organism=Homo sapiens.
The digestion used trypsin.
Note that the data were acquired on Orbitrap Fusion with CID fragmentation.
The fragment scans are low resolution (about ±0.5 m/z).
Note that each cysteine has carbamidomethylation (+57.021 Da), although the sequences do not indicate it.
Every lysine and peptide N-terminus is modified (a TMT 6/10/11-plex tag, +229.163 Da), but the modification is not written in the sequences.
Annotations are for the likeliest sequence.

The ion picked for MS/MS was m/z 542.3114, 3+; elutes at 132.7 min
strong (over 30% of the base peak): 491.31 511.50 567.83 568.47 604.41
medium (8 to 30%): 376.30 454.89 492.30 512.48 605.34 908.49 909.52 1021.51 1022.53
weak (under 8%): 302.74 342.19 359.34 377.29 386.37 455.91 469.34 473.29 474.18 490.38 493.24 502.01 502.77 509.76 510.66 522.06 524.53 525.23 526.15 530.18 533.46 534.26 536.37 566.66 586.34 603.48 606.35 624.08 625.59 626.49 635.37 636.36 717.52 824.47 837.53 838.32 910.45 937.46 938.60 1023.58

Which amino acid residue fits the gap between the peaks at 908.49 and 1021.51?
The peaks are 113.02 apart, matching leucine or isoleucine (L/I) with residue mass 113.08.

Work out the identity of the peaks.
511.50 -> b_7^2, 491.31 -> y_2, 567.83 -> b_8^2, 604.41 -> y_3, 376.30 -> y_1, 454.89 -> b_6^2, 908.49 -> b_6, 492.30 -> y_2 iso1, 1021.51 -> b_7, 605.34 -> y_3 iso1, 1022.53 -> b_7 iso1, 909.52 -> b_6 iso1, 302.74 -> y_3^2, 473.29 -> y_2-18, 377.29 -> y_1 iso1, 586.34 -> y_3-18, 635.37 -> b_3, 837.53 -> b_5, 717.52 -> y_4, 474.18 -> y_2-18 iso1, 636.36 -> b_3 iso1

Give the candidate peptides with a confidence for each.
EYLSDALLDK
How sure: 99%
Also possible: nothing close

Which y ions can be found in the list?
y1, y2, y3 and y4.

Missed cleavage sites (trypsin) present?
None were missed.